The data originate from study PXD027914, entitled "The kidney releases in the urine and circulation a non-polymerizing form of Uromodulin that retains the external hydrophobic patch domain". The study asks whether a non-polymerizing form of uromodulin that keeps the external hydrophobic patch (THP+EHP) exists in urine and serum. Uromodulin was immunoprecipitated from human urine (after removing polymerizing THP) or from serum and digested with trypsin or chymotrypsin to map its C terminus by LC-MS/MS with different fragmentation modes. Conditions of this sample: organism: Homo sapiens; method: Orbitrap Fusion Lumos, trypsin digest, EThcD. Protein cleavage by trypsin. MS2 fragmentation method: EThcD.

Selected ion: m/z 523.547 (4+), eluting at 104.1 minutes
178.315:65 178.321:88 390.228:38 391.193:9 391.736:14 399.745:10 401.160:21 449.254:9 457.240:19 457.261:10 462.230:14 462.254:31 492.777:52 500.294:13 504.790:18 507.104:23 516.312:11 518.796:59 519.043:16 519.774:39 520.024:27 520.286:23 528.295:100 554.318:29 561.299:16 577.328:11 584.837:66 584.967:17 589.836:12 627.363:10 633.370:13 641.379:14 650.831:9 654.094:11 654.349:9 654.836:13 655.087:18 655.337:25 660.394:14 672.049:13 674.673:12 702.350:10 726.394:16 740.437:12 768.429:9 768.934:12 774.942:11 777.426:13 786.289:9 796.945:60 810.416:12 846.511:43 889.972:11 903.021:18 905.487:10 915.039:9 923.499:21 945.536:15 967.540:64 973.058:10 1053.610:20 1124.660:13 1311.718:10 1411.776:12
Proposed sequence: MDHLVLTIIAADKPGLVER, confident, 99%
Bond coverage: 14 of 18
Measured neutral mass: 2090.159 Da
Fragment assignments: {"390.228": "y11+++", "391.736": "z7++", "399.745": "y7++", "401.160": "c3", "457.261": "y8++", "462.254": "b8++", "492.777": "y9++", "500.294": "z4", "516.312": "y4", "518.796": "b9++", "519.043": "prec-H2O++++", "520.286": "z10++", "528.295": "y10++", "554.318": "b10++", "584.837": "y11++", "589.836": "b11++", "633.370": "z12++", "641.379": "y12++", "726.394": "c6", "740.437": "z14++", "768.429": "c14++", "768.934": "c14++ M+1", "796.945": "c15++", "810.416": "b7", "846.511": "z16++", "903.021": "c17++", "905.487": "b8-H2O", "915.039": "z17++", "923.499": "b8", "967.540": "c18++", "1053.610": "c9"}